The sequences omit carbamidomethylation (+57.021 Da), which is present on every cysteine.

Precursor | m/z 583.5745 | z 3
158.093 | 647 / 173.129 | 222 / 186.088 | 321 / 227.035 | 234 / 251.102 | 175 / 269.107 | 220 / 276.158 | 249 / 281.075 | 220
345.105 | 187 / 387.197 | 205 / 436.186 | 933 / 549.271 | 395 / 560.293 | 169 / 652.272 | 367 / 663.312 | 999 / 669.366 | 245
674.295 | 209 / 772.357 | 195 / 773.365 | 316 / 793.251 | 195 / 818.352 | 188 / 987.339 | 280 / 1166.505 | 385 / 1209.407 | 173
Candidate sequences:
  NAEMHDECVNICEK: 99%
Modified residues: only the fixed ones
Mass error: +3.0 ppm
Matched intensity: 62%
Cleavages seen: 8 of 13
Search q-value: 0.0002
Assignments:
158.09  a2
186.09  b2
269.11  internal MH
276.16  y2
436.19  y3
549.27  y4
652.27  y10++
663.31  y5
987.34  b8
1166.51  y9

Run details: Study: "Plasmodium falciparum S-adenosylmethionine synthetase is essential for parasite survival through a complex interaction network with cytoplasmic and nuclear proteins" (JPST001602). Sample conditions: organism: Plasmodium falciparum; strain: NF54; extract: streptavidin pull-down of biotinylated proteins; method: nanoLC-MS/MS Orbitrap Exploris 480 DDA positive mode. Protease used: trypsin. Which fragmentation method? HCD.